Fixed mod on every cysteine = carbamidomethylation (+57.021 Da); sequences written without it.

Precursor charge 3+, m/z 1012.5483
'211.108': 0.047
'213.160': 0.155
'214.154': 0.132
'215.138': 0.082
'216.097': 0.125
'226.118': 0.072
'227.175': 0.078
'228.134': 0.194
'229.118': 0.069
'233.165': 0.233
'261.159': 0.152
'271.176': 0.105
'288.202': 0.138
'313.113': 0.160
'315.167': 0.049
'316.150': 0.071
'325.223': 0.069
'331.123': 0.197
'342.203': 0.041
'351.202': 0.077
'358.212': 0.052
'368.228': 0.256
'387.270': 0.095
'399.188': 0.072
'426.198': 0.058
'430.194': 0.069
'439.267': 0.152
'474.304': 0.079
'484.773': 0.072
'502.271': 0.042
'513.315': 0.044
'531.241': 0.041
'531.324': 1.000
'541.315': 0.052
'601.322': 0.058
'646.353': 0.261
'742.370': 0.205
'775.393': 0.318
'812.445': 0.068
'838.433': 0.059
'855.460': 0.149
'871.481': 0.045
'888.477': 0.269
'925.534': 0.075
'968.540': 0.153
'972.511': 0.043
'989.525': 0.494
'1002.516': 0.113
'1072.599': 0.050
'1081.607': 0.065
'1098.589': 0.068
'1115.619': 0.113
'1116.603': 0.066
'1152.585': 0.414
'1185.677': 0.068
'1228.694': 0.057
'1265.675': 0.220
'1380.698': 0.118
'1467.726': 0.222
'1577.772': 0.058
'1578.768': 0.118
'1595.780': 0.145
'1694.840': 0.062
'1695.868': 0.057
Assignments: -
Candidates, best first: no peptide assigned
Measured neutral mass: 3034.623 Da

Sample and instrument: For digestion, trypsin was used. These are HCD spectra.